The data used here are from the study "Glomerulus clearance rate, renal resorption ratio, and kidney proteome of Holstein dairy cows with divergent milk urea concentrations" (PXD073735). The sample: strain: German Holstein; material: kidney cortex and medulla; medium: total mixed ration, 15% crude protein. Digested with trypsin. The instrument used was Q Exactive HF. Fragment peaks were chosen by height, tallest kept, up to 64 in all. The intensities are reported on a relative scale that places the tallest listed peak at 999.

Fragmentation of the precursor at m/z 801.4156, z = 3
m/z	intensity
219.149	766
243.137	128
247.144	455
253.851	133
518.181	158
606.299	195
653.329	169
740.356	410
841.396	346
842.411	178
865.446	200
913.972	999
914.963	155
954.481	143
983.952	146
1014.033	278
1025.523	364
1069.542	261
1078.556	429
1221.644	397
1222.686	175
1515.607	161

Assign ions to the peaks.
653.329 y5; 740.356 y6 +S; 841.396 y7 +T; 954.481 y8 +L; 1025.523 y9 +A; 1221.644 y11 +PV; 865.446 y15++; 913.972 y16++ +P; 1014.033 y18++ +SL; 1078.556 y19++ +E; 247.144 b2 +VF; 1069.542 y19-H2O++; 219.149 a2; 606.299 internal PHENK

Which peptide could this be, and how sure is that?
1. VFESLPHENKPVALTSYQTNK (confidence 0.99)